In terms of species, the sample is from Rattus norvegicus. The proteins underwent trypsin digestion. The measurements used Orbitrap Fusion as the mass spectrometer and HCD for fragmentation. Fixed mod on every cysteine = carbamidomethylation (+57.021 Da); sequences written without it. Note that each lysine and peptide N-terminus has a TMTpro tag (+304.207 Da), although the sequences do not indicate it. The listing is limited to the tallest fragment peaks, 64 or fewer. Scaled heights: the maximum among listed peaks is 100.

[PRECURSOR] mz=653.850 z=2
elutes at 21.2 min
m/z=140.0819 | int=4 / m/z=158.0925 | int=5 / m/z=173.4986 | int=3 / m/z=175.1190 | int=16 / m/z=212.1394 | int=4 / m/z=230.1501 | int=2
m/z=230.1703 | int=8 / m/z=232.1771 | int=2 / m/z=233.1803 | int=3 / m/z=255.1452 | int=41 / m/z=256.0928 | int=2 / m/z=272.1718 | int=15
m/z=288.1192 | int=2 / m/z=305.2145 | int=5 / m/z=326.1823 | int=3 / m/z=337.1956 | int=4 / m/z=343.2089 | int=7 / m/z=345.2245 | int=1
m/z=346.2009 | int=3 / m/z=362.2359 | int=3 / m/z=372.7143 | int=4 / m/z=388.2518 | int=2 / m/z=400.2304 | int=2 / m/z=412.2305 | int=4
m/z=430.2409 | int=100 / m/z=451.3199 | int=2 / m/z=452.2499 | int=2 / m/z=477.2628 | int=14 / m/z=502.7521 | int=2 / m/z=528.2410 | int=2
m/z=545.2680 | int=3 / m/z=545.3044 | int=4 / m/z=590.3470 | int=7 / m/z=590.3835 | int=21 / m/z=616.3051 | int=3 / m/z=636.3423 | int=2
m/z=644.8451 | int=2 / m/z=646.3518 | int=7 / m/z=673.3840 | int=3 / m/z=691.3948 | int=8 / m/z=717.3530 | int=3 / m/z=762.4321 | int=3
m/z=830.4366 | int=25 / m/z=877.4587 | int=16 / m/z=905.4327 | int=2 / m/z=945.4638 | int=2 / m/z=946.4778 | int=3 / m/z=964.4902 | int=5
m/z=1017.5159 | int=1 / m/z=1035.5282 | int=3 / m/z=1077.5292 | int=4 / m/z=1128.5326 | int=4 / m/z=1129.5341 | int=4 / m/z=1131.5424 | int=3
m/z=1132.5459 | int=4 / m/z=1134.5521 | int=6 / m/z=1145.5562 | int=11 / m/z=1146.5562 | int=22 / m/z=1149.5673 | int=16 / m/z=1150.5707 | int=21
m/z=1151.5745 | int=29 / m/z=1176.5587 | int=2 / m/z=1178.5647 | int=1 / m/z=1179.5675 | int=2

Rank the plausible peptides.
GDLTADSAPR
Estimated confidence: near certain

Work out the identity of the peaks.
158.0925 (y1-17) | 175.1190 (y1) | 255.1452 (y2-17) | 272.1718 (y2) | 288.1192 (int. TAD) | 305.2145 (intact tag) | 326.1823 (y3-17) | 343.2089 (y3) | 362.2359 (b1) | 412.2305 (y4-18) | 430.2409 (y4) | 477.2628 (b2) | 528.2410 (y5-17) | 545.2680 (y5) | 590.3470 (b3) | 616.3051 (y6) | 644.8451 (prec-18^2) | 673.3840 (b4-18) | 691.3948 (b4) | 717.3530 (y7) | 762.4321 (b5) | 830.4366 (y8) | 877.4587 (b6) | 945.4638 (y9) | 946.4778 (b7-18) | 964.4902 (b7) | 1017.5159 (b8-18) | 1035.5282 (b8)

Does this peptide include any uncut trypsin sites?
None.